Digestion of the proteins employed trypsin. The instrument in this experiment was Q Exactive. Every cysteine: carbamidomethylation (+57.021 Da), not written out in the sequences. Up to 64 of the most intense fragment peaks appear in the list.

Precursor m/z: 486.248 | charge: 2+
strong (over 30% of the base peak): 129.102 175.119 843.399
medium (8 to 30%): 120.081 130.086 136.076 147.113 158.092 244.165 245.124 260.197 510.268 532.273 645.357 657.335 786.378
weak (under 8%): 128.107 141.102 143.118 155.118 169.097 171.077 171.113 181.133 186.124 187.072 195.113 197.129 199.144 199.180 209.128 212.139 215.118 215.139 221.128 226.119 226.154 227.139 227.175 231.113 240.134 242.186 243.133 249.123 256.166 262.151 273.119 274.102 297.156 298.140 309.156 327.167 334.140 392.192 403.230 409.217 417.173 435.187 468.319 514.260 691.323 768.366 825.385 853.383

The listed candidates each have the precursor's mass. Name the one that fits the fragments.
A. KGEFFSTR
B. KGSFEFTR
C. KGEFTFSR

Candidate C, KGEFTFSR. The number of matched b and y ions is 6 for A, 4 for B and 8 for C.

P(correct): 90%
Peak assignments:
immonium F 120.081
y1-NH3+ 158.092
b2-NH3+ 169.097
y1+ 175.119
b2+ 186.124
y2-NH3+ 245.124
y2+ 262.151
b3-H2O+ 297.156
b3-NH3+ 298.140
int. GEF 334.140
y3-NH3+ 392.192
y3+ 409.217
int. GEFT 435.187
y4+ 510.268
y5+ 657.335
y6-H2O+ 768.366
y6+ 786.378
y7-H2O+ 825.385
y7+ 843.399